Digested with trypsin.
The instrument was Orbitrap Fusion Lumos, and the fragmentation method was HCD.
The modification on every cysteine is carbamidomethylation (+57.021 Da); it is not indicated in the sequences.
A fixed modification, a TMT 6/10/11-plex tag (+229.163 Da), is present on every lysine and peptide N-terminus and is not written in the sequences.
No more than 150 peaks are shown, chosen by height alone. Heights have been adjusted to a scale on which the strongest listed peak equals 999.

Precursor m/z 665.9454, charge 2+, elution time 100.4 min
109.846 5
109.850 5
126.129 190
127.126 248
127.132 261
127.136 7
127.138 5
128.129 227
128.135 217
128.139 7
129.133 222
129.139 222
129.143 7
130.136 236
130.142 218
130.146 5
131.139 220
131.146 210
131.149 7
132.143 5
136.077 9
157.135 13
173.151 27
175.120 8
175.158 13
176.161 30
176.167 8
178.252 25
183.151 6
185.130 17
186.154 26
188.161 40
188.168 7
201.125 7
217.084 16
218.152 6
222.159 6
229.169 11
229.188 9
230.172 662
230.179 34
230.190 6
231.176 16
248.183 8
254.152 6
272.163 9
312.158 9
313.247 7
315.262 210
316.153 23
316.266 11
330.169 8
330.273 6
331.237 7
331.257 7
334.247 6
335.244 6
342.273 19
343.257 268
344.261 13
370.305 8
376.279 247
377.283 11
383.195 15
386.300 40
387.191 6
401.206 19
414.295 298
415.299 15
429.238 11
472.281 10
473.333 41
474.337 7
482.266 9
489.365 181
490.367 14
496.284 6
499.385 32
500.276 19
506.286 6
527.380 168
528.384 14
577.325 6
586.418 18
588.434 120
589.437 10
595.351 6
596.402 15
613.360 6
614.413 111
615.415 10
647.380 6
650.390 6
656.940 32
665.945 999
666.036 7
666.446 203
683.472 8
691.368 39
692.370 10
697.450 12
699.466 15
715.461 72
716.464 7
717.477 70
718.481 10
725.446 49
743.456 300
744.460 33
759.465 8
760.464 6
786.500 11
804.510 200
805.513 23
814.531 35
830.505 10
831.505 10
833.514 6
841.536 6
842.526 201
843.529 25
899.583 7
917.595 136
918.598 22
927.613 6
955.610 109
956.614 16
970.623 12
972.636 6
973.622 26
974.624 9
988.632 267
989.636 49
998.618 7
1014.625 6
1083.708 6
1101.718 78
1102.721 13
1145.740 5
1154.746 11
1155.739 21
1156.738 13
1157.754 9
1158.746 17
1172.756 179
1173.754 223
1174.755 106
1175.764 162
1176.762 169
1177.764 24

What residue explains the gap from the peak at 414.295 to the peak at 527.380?
Here the gap is 113.085, a match for leucine or isoleucine (L/I) with its residue mass of 113.084.

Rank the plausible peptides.
IALSEVLK
Confidence: 0.99

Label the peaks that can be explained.
665.945 = p++, 230.172 = cleaved tag, 743.456 = b5, 414.295 = b2, 343.257 = b1, 988.632 = y7, 127.132 = reporter, 127.126 = reporter, 376.279 = y1, 130.136 = reporter, 128.129 = reporter, 129.133 = reporter, 129.139 = reporter, 131.139 = reporter, 130.142 = reporter, 128.135 = reporter, 131.146 = reporter, 315.262 = a1, 666.446 = p++ iso1, 842.526 = b6, 804.510 = y5, 126.129 = reporter, 489.365 = y2, 527.380 = b3, 917.595 = y6, 588.434 = y3, 614.413 = b4, 955.610 = b7, 715.461 = a5, 717.477 = y4, 725.446 = b5-H2O, 989.636 = y7 iso1, 386.300 = a2, 814.531 = a6, 744.460 = b5 iso1, 656.940 = p-H2O++, 499.385 = a3, 843.529 = b6 iso1, 805.513 = y5 iso1, 316.153 = int SEV, 918.598 = y6 iso1, 401.206 = int ALSE, 185.130 = int AL, 231.176 = cleaved tag iso1, 217.084 = int SE, 956.614 = b7 iso1, 699.466 = y4-H2O, 596.402 = b4-H2O, 415.299 = b2 iso1, 490.367 = y2 iso1, 528.384 = b3 iso1, 157.135 = int AL-CO, 344.261 = b1 iso1, 970.623 = y7-H2O, 429.238 = int LSEV, 377.283 = y1 iso1, 786.500 = y5-H2O, 316.266 = a1 iso1, 589.437 = y3 iso1, 718.481 = y4 iso1, 615.415 = b4 iso1, 312.158 = int LSE-H2O, 272.163 = int ALS, 330.169 = int LSE, 899.583 = y6-H2O, 127.136 = reporter, 129.143 = reporter, 201.125 = int LS, 131.149 = reporter, 716.464 = a5 iso1, 128.139 = reporter, 927.613 = a7, 254.152 = int ALS-H2O, 132.143 = reporter iso1, 127.138 = reporter, 130.146 = reporter
Likely co-fragmented peptide: EFANPPSGLVAPLPK/3 at m/z 665.73, with 473.333 = y2, 506.286 = b2, 577.325 = b3, 586.418 = y3, 683.472 = y4, 691.368 = b4